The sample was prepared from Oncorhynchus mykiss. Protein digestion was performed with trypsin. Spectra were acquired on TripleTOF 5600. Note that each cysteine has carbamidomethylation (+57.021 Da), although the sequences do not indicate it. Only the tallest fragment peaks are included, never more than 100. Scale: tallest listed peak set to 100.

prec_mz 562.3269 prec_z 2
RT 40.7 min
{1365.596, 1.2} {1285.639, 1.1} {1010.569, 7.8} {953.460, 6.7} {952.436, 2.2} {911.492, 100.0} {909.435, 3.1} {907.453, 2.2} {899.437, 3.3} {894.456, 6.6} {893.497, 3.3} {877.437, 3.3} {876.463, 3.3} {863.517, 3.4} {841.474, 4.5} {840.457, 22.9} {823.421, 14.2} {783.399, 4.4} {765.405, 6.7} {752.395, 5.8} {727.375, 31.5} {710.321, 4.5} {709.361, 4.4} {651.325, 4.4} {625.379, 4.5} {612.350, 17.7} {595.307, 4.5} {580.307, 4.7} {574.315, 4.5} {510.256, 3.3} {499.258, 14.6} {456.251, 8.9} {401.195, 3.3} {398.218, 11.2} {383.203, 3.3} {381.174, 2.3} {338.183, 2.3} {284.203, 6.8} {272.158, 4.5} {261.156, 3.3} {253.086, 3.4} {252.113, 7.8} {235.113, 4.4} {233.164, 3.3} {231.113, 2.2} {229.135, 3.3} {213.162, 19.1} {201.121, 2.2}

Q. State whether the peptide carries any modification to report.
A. Negative.

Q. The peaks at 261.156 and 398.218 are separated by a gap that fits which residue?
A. Delta = 137.062; match: histidine (H) (residue mass 137.059).

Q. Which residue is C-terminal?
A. That is lysine (K).

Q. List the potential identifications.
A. {"LVAIDLTHNK": 0.99}

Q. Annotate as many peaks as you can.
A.
y8+: 911.492
y6+: 727.375
y7+: 840.457
b2+: 213.162
y5+: 612.350
y4+: 499.258
y7-NH3+: 823.421
y3+: 398.218
y8++: 456.251
y9+: 1010.569
y8-NH3+: 894.456
y6-H2O+: 709.361
y2+: 261.156
y8-H2O+: 893.497

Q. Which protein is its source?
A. Lumican (A0A8C7R169), residues 229 to 238 (shared; other genes: 1).

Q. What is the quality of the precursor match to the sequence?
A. Against the calculated m/z of 562.3271, the error is -0.4 ppm.

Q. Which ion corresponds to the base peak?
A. That's y8+ at m/z 911.492, in other words the last 8 residues (AIDLTHNK), charge 1+.